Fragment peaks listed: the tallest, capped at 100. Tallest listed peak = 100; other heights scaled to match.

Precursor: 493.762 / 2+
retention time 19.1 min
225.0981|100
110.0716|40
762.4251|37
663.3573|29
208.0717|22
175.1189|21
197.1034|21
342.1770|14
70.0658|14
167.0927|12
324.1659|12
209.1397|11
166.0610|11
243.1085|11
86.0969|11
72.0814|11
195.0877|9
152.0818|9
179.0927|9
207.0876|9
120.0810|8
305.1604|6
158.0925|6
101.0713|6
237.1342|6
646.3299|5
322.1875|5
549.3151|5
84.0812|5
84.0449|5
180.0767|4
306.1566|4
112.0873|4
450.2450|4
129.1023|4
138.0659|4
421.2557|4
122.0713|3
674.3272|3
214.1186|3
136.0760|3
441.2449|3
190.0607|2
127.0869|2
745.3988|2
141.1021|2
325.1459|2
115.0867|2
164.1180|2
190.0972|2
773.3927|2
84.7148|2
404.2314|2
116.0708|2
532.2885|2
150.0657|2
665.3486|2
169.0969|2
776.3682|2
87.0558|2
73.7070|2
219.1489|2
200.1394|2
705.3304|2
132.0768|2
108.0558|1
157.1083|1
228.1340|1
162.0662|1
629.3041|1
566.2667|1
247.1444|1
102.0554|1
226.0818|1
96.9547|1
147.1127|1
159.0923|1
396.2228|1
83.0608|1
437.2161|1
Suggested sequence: SHVNQVFR
Probability: 0.99
Mods: none
Molecular formula: C43H67N15O12
Calculated mass: 985.5094 Da
Explained intensity: 71%
Cleavages seen: 7 of 7
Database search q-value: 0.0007
Observed mass: 985.509 Da
Peak assignments: 225.0981 (b2+), 110.0716 (immonium H), 762.4251 (y6+), 663.3573 (y5+), 175.1189 (y1+), 197.1034 (a2+), 342.1770 (VNQ internal), 324.1659 (b3+), 209.1397 (HV-CO internal), 243.1085 (NQ internal), 72.0814 (immonium V), 207.0876 (b2-H2O+), 120.0810 (immonium F), 305.1604 (y2-NH3+), 158.0925 (y1-NH3+), 101.0713 (immonium Q), 237.1342 (HV internal), 646.3299 (y5-NH3+), 322.1875 (y2+), 549.3151 (y4+), 84.0449 (immonium Q-NH3), 306.1566 (b3-H2O+), 112.0873 (immonium R-NH3), 450.2450 (y7++), 421.2557 (y3+), 214.1186 (VN internal), 441.2449 (VNQV internal), 745.3988 (y6-NH3+), 404.2314 (y3-NH3+), 532.2885 (y4-NH3+), 87.0558 (immonium N), 219.1489 (VF-CO internal), 200.1394 (QV-CO internal), 157.1083 (y1-H2O+), 228.1340 (QV internal), 566.2667 (b5+), 247.1444 (VF internal)

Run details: Peptides were produced with trypsin as the protease. Fragmentation mode: HCD.